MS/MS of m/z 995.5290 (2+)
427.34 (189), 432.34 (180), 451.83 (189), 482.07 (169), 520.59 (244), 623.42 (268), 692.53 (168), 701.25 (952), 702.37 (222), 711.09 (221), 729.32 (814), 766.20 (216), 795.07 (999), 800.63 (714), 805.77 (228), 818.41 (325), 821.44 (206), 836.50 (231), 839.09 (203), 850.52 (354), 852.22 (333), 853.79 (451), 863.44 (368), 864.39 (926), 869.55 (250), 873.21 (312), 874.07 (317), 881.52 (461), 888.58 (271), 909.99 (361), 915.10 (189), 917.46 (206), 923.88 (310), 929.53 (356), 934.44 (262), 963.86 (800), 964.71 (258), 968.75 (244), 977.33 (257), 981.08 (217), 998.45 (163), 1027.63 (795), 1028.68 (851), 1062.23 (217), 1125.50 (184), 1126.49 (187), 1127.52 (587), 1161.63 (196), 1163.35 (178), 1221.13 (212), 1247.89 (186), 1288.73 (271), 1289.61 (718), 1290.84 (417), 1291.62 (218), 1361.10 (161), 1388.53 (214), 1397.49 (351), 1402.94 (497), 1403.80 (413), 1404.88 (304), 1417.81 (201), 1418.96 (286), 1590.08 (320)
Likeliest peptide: DGDDGKLYVVQARPETVK
Assignment confidence: very strong
Competing matches: -
PTMs: none | Error: +13.4 ppm | Matched intensity: 35% | Cleavages seen: 11 of 17 | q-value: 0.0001 | Residues whose order the peaks leave open: D1-G2, D4-G5, V10-Q11, P14-T16, V17-K18
Assigned peaks: 729.32 is y6; 800.63 is y7; 1027.63 is y9; 1126.49 is y10; 1289.61 is y11; 1402.94 is y12; 766.20 is y13++; 852.22 is y15++; 909.99 is y16++; 701.25 is b7; 864.39 is b8; 1417.81 is b13; 873.21 is b16++; 836.50 is a8; 702.37 is b7 M+1; 1403.80 is y12 M+1

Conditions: Sample details: organism: Azotobacter chroococcum; strain: NCIMB 8003; material: cells. Peptides were generated by digestion with trypsin. How were the spectra acquired? On Orbitrap Fusion, using CID. Expect fragment mass errors of up to 0.5 m/z.